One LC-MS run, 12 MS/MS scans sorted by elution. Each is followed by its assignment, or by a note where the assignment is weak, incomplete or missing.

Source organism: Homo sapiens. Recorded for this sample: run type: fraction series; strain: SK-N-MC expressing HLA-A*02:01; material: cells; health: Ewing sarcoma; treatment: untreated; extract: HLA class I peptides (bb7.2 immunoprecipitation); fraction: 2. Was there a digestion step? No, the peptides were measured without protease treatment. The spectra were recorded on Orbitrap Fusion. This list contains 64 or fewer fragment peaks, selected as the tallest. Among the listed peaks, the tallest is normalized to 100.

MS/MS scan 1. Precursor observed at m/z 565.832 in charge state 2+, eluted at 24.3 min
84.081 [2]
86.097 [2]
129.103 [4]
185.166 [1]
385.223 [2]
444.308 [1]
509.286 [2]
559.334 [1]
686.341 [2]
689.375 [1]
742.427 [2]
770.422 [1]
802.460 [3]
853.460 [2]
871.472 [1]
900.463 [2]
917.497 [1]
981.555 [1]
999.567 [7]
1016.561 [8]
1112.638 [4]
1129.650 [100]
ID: RLDKEGATKL [90%]
Modifications: none; Chemical formula: C48H87N15O16; Backbone bonds with an ion: 4 of 9; Order not fixed by the main ion series: R1-D3, K4-A7
Interpreted peaks:
- 84.081: K-NH3 immonium
- 86.097: L/I immonium
- 385.223: b3
- 770.422: b7
- 853.460: b8-H2O
- 871.472: b8
- 981.555: b9-H2O
- 999.567: b9

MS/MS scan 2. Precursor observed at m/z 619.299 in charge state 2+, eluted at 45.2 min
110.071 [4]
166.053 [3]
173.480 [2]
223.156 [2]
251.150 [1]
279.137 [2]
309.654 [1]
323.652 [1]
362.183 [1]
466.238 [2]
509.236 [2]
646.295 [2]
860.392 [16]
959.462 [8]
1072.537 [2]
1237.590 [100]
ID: HLEEHVDVLM[+15.9949] [99%]
Modifications: oxidation on M10; Chemical formula: C53H84N14O18S; Backbone bonds with an ion: 6 of 9; Order not fixed by the main ion series: H1-L2, V6-D7
Interpreted peaks:
- 110.071: H immonium
- 166.053: y1
- 223.156: a2
- 251.150: b2
- 279.137: y2
- 323.652: b5(2+)
- 362.183: b3-H2O
- 509.236: b4
- 646.295: b5
- 860.392: b7
- 959.462: b8
- 1072.537: b9
- 1237.590: prec

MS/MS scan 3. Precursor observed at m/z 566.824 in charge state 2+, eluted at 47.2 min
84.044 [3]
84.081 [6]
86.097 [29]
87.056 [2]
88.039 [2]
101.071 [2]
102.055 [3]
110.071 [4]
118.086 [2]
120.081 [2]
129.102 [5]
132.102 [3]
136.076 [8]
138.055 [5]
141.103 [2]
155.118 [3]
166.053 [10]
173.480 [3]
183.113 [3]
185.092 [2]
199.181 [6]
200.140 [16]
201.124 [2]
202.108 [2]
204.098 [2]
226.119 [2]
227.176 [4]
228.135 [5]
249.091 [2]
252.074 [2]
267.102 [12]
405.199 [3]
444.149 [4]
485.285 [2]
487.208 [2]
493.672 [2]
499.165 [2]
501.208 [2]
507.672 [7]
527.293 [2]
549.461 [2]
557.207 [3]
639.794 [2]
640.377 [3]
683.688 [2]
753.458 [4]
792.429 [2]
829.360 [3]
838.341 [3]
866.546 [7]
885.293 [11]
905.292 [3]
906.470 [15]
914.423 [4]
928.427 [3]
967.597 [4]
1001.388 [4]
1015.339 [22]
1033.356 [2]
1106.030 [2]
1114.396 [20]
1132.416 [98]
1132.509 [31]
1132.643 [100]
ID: ILNKNGLITM[+15.9949] [99%]
Modifications: oxidation on M10; Chemical formula: C49H89N13O15S; Backbone bonds with an ion: 6 of 9; Order not fixed by the main ion series: K4-G6
Interpreted peaks:
- 84.081: K-NH3 immonium
- 86.097: L/I immonium
- 87.056: N immonium
- 102.055: y1-CH4SO
- 166.053: y1
- 199.181: a2
- 227.176: b2
- 249.091: y2-H2O
- 267.102: y2
- 640.377: b6
- 753.458: b7
- 792.429: y7
- 866.546: b8
- 906.470: y8
- 967.597: b9
- 1132.643: prec

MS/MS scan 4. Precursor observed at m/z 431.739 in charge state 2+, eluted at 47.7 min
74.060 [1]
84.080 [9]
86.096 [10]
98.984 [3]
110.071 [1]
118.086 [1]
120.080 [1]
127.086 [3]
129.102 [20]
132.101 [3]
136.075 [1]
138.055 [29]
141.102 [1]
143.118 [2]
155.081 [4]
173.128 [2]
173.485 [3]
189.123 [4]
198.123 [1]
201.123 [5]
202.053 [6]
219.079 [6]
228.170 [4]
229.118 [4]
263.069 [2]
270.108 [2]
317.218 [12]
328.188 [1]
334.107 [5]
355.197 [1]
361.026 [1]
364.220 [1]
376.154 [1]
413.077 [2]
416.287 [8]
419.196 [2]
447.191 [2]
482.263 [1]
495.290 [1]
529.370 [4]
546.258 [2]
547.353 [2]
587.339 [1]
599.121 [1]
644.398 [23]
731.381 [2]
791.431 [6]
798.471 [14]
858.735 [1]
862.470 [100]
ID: AM[+15.9949]DIVKGL [99%]
Modifications: oxidation on M2; Chemical formula: C37H67N9O12S; Backbone bonds with an ion: 7 of 7; Order not fixed by the main ion series: none
Interpreted peaks:
- 84.080: K-NH3 immonium
- 86.096: L/I immonium
- 132.101: y1
- 155.081: b2-CH4SO
- 189.123: y2
- 219.079: b2
- 270.108: b3-CH4SO
- 317.218: y3
- 328.188: internal-DIV
- 334.107: b3
- 376.154: internal-M[+15.9949]DI
- 416.287: y4
- 419.196: a4
- 447.191: b4
- 482.263: b5-CH4SO
- 529.370: y5
- 546.258: b5
- 644.398: y6
- 731.381: b7
- 791.431: y7
- 862.470: prec

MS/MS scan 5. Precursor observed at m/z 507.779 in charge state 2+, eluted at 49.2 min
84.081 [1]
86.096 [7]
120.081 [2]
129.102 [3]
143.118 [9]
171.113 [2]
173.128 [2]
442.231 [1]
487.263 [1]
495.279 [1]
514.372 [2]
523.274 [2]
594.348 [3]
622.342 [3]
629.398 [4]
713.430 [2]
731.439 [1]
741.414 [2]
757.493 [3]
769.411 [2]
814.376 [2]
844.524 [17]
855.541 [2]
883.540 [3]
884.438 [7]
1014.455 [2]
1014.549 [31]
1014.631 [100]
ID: RTHGAVFNL [90%]
Modifications: none; Chemical formula: C45H71N15O12; Backbone bonds with an ion: 4 of 8; Order not fixed by the main ion series: R1-A5
Interpreted peaks:
- 86.096: L/I immonium
- 120.081: F immonium
- 442.231: b8(2+)
- 495.279: a5
- 523.274: b5
- 594.348: a6
- 622.342: b6
- 741.414: a7
- 769.411: b7
- 1014.549: prec

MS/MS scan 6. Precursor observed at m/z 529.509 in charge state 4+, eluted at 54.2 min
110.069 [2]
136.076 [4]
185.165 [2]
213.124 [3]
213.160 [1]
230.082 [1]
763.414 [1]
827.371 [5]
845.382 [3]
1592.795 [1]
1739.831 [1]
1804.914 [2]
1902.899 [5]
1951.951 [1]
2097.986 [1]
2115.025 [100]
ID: YM[+15.9949]DTSHLFNTQHARLAPP [60%]
Interpreted peaks:
- 110.069: H immonium
- 136.076: Y immonium
- 213.124: y2
- 1804.914: y16
- 1902.899: b16
- 1951.951: y17

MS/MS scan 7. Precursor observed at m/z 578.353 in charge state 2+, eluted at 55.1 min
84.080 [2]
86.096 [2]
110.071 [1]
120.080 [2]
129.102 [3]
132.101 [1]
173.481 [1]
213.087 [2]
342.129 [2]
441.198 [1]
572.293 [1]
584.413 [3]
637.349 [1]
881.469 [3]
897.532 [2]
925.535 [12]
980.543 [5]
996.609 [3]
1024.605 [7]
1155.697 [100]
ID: KLKTLPDEVL [90%]
Modifications: none; Chemical formula: C53H94N12O16; Backbone bonds with an ion: 3 of 9; Order not fixed by the main ion series: K1-L5, P6-E8
Interpreted peaks:
- 84.080: K-NH3 immonium
- 86.096: L/I immonium
- 132.101: y1
- 572.293: y5
- 584.413: b5
- 925.535: b8
- 996.609: a9
- 1024.605: b9
- 1155.697: prec

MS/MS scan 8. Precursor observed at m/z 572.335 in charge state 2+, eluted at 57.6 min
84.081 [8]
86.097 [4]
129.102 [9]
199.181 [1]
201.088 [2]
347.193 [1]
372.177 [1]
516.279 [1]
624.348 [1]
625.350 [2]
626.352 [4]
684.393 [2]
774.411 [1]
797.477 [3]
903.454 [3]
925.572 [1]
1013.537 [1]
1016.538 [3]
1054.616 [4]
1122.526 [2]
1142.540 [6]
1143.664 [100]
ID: KAIEELLKEA [90%]
Modifications: none; Chemical formula: C51H90N12O17; Backbone bonds with an ion: 4 of 9; Order not fixed by the main ion series: K1-L6
Interpreted peaks:
- 84.081: K-NH3 immonium
- 86.097: L/I immonium
- 201.088: y2-H2O
- 347.193: y3
- 684.393: b6
- 797.477: b7
- 925.572: b8
- 1054.616: b9
- 1143.664: prec

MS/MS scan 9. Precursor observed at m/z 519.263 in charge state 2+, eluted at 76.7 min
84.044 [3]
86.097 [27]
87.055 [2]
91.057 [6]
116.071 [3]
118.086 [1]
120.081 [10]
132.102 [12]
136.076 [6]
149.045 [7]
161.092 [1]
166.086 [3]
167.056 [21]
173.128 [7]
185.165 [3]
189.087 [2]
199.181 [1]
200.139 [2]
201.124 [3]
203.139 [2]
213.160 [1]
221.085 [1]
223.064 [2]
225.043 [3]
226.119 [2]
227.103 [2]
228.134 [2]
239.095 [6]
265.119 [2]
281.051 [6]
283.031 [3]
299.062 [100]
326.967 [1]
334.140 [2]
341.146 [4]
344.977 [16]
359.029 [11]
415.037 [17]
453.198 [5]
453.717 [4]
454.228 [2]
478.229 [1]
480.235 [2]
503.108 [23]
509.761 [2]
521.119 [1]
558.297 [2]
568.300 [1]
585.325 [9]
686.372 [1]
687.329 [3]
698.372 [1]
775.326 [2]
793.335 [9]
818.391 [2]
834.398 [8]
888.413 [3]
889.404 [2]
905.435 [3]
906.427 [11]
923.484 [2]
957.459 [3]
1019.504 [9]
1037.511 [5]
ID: STYTPENLL [99%]
Modifications: none; Chemical formula: C46H72N10O17; Backbone bonds with an ion: 5 of 8; Order not fixed by the main ion series: S1-T2, P5-N7
Interpreted peaks:
- 84.044: E-H2O immonium
- 86.097: L/I immonium
- 87.055: N immonium
- 132.102: y1
- 136.076: Y immonium
- 161.092: a2
- 189.087: b2
- 334.140: b3-H2O
- 341.146: internal-PEN
- 453.198: b4
- 454.228: internal-PENL
- 568.300: y5-NH3
- 585.325: y5
- 686.372: y6
- 775.326: b7-H2O
- 793.335: b7
- 888.413: b8-H2O
- 906.427: b8
- 1037.511: prec

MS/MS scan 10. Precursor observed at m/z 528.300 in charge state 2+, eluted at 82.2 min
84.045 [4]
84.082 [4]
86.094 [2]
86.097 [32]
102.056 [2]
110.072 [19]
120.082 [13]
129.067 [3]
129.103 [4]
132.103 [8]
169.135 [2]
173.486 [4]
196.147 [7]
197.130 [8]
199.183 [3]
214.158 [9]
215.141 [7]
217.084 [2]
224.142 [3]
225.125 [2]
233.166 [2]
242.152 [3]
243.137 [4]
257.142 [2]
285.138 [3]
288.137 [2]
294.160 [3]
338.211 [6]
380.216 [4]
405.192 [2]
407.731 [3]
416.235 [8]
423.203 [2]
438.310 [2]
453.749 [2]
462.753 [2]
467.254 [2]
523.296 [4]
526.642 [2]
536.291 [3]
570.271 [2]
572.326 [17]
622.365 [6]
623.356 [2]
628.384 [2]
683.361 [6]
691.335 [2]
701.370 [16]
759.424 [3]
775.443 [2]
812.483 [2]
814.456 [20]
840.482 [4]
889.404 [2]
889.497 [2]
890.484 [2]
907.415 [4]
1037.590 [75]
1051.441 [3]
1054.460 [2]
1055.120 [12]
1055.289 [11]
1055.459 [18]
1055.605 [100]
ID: QILEGVHFL [99%]
Modifications: none; Chemical formula: C50H78N12O13; Backbone bonds with an ion: 5 of 8; Order not fixed by the main ion series: Q1-I2, G5-V6, H7-F8
Interpreted peaks:
- 84.045: E-H2O immonium
- 86.097: L/I immonium
- 102.056: E immonium
- 110.072: H immonium
- 120.082: F immonium
- 132.103: y1
- 214.158: a2
- 224.142: b2-H2O
- 225.125: b2-NH3
- 242.152: b2
- 294.160: internal-GVH
- 338.211: b3-NH3
- 380.216: b7-H2O(2+)
- 407.731: y7(2+)
- 416.235: y3
- 423.203: internal-EGVH
- 453.749: b8-H2O(2+)
- 462.753: b8(2+)
- 467.254: b4-NH3
- 523.296: b5-H2O
- 572.326: y5
- 622.365: b6-H2O
- 683.361: y6-H2O
- 701.370: y6
- 759.424: b7-H2O
- 814.456: y7
- 1055.605: prec

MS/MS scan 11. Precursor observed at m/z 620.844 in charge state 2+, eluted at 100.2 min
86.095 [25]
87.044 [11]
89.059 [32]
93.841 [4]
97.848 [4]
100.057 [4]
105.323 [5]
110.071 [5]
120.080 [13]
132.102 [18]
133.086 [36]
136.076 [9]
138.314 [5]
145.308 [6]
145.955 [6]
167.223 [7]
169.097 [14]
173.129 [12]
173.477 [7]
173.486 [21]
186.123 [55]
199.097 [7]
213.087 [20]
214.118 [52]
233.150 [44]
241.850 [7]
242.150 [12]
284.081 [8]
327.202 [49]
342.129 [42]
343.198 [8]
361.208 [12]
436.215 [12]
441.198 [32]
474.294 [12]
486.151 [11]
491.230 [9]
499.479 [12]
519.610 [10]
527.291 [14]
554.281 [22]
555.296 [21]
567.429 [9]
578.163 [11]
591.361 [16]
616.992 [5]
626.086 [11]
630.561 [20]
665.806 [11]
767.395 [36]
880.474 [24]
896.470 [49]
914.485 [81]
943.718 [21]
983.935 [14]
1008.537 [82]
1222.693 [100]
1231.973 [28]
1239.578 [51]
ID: NVIPDEVLQTL [99%]
Modifications: none; Chemical formula: C55H93N13O19; Backbone bonds with an ion: 6 of 10; Order not fixed by the main ion series: N1-V2, P4-V7
Interpreted peaks:
- 86.095: L/I immonium
- 132.102: y1
- 186.123: a2
- 213.087: internal-PD
- 214.118: b2
- 233.150: y2
- 242.150: internal-LQ
- 327.202: b3
- 342.129: internal-PDE
- 343.198: y3-H2O
- 361.208: y3
- 441.198: internal-PDEV
- 474.294: y4
- 554.281: internal-PDEVL
- 767.395: b7
- 880.474: b8
- 896.470: y8-H2O
- 914.485: y8
- 1008.537: b9

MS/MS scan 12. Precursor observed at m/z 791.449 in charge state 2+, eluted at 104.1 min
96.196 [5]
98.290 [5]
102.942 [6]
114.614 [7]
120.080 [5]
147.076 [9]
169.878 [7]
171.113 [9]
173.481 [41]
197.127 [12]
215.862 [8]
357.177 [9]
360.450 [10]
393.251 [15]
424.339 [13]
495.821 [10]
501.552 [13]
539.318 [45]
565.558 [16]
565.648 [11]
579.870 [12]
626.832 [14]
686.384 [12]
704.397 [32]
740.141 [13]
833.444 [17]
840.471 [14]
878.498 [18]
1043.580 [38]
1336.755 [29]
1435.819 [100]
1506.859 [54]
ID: YLTVNIEPLPPVVAG [90%]
Modifications: none; Chemical formula: C75H120N16O21; Backbone bonds with an ion: 6 of 14; Order not fixed by the main ion series: Y1-I6, P8-L9, P10-V12
Interpreted peaks:
- 147.076: y2
- 171.113: internal-VA
- 197.127: internal-PV
- 357.177: internal-NIE
- 393.251: internal-PPVV
- 539.318: y6
- 686.384: b6-H2O
- 704.397: b6
- 833.444: b7
- 878.498: y9
- 1043.580: b9
- 1336.755: b12
- 1435.819: b13
- 1506.859: b14